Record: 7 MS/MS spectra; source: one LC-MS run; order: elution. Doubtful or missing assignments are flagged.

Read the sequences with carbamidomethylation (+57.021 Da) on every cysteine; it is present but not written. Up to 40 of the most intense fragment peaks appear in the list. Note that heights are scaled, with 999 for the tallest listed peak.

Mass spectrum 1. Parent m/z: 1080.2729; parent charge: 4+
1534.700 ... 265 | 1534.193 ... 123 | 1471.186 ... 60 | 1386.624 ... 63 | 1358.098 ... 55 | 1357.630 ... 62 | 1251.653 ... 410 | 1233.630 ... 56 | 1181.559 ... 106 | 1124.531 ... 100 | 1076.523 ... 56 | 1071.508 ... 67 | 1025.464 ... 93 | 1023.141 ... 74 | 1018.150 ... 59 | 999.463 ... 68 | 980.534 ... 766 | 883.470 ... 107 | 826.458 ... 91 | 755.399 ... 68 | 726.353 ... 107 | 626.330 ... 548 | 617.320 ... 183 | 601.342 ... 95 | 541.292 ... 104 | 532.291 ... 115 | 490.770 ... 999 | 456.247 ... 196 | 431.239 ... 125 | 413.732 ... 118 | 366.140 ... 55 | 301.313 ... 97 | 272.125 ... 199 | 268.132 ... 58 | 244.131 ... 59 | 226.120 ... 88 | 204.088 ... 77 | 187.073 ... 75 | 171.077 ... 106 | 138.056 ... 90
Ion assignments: no assignments
Call: no peptide assigned

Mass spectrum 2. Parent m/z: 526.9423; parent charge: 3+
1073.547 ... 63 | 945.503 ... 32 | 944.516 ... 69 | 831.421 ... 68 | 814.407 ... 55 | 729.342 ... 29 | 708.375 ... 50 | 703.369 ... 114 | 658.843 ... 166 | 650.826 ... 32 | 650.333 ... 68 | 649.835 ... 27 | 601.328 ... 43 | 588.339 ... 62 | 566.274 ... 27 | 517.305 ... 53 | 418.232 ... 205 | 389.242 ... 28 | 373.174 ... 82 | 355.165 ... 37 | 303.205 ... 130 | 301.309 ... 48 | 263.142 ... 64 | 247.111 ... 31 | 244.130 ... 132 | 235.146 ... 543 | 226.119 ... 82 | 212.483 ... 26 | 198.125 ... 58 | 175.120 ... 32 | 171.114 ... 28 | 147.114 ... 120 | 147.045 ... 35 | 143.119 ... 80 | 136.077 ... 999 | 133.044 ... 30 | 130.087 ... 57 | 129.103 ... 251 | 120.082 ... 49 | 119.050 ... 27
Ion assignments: no assignments
Call: unassigned

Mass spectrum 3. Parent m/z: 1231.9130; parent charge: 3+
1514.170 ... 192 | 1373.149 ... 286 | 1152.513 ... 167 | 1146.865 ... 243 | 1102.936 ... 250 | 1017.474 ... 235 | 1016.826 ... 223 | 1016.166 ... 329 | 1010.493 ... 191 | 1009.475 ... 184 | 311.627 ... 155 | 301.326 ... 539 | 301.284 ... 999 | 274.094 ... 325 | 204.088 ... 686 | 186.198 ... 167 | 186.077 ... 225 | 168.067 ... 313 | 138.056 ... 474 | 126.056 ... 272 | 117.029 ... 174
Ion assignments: no assignments
Call: no reliable match

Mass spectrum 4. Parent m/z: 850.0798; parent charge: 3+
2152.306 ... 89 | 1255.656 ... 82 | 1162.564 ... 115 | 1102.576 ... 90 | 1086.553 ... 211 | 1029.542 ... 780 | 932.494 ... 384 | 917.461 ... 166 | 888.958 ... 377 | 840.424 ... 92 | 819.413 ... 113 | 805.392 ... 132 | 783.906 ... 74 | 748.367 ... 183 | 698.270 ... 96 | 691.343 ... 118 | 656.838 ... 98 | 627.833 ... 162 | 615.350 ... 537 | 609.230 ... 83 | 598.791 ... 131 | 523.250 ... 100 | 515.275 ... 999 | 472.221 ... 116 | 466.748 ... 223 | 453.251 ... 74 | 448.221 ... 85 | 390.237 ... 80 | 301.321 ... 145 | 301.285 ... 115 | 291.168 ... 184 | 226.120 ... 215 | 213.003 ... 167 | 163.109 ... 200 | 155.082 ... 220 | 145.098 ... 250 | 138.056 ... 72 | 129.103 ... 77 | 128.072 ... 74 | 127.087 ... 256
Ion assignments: no assignments
Call: no confident match

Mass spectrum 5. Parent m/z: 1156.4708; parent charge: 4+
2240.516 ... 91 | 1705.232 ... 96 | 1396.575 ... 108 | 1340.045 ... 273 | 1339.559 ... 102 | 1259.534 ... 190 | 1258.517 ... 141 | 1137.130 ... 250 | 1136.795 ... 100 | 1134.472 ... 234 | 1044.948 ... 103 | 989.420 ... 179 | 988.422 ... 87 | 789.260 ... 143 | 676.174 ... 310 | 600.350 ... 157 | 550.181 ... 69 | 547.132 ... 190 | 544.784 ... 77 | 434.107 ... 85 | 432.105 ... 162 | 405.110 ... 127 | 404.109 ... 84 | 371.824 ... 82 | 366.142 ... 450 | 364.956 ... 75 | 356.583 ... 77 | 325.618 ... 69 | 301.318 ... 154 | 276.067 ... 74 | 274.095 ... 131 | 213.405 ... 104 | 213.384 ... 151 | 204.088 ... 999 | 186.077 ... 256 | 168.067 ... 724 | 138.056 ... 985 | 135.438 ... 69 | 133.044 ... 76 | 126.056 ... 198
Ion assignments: no assignments
Call: unidentified

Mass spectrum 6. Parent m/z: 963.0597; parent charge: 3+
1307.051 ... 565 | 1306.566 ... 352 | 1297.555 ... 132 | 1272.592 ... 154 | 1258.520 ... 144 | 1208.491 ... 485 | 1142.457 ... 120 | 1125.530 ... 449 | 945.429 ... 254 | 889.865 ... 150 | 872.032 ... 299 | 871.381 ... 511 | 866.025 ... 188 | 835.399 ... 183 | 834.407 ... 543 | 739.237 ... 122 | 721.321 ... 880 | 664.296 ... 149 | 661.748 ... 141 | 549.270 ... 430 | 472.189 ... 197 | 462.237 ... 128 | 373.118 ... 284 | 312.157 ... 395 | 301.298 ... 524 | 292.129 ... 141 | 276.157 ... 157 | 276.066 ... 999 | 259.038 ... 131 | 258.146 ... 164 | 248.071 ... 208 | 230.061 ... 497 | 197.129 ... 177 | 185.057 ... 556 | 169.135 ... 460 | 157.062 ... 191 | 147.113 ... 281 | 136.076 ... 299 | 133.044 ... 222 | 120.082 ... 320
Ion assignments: no assignments
Call: unknown

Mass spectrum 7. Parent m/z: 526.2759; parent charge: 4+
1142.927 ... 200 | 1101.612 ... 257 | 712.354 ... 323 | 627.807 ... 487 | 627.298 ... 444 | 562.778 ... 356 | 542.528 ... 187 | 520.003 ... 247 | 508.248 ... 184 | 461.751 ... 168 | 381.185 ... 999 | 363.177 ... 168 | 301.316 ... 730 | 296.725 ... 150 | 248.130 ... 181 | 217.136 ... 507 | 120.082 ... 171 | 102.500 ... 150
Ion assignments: b6 = 712.354, b8++ = 461.751, b10++ = 562.778, b11++ = 627.298, imm F = 120.082
Call: SRPSFHPLSDELVNYVNK, probability 0.60

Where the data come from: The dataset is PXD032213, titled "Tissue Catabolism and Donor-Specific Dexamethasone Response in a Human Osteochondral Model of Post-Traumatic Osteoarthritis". Organism(s): Homo sapiens. Conditions of this sample: material: explant culture medium; clinical group: normal (Collins grade 0-1); treatment: mechanical injury + TNF-alpha/IL-6/sIL-6R; dose: 60% strain impact; 25 ng/mL TNF-alpha + 50 ng/mL IL-6 + 250 ng/mL sIL-6R; time: pooled medium days 3-21; medium: low-glucose phenol red-free DMEM. Enzyme used for proteolysis: trypsin. Spectra were recorded on Q Exactive HF-X using HCD fragmentation.